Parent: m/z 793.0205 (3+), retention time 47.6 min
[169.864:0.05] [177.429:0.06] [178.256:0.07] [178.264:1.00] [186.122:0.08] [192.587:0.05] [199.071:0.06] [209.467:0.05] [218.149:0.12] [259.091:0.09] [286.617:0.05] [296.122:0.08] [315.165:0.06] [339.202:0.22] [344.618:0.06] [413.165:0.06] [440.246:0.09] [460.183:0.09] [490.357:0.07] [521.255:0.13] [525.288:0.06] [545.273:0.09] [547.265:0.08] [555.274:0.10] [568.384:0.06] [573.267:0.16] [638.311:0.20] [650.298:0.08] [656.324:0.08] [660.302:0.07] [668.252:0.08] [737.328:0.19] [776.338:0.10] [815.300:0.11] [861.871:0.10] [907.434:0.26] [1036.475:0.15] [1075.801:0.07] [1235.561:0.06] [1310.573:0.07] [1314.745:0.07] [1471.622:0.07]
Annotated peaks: b2-H2O (199.071) | y2 (218.149) | b3-H2O (296.122) | y3-H2O (315.165) | internal PLQ (339.202) | internal PAED (413.165) | internal PLQT (440.246) | y5 (521.255) | b5 (555.274) | b6-H2O (638.311) | y6 (650.298) | b6 (656.324) | y7 (737.328) | y8-H2O (776.338) | y9 (907.434) | y10 (1036.475)
Proposed peptide: ESPLQTPAEDGSEELGSETSDAK
Match confidence: 0.90
Modifications: none
Cleavages seen: 8 of 22
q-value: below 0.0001
Source protein: Microtubule-associated protein (MAPT, A0A096P681)
Observed mass: 2376.040 Da
Order not fixed by the main ion series: E1-Q5, P7-E13, L15-G16, T19-D21, A22-K23

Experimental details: Sample details: organism: Papio (baboon). The protease used was trypsin. Acquisition: HCD on Orbitrap Fusion Lumos.